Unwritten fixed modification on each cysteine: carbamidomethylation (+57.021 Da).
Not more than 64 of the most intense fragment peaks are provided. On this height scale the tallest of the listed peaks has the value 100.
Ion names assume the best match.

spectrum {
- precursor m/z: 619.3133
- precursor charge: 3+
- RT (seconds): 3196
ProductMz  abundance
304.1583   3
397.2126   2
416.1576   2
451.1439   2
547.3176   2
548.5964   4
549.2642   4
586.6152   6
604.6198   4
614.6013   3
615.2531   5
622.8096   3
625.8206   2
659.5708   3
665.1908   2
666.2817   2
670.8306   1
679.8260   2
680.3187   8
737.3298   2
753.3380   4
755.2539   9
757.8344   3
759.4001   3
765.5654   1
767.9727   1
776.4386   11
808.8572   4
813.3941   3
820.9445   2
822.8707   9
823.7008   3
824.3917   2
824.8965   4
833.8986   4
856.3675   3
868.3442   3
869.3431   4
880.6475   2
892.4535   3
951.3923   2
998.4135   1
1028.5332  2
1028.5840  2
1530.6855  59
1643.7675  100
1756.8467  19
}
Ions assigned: 304.1583 is y2 | 776.4386 is y6 | 1028.5332 is y8 | 679.8260 is y11^2 | 737.3298 is y12^2 | 1530.6855 is y13 | 1643.7675 is y14 | 548.5964 is y14^3 | 1756.8467 is y15 | 759.4001 is y6-NH3 | 813.3941 is y14-H2O^2
Candidate peptides:
1) VLLGDDSQHDPVLYER	0.98
Chemical formula: C81H126N22O28 | Precursor error: +3.7 ppm | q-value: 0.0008 | Measured neutral mass: 1854.918 Da

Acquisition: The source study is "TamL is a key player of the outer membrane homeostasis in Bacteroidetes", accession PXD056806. Sample source (organism): Flavobacterium johnsoniae. Experimental condition: medium: CYE medium. The digestion used trypsin. Run on timsTOF Pro.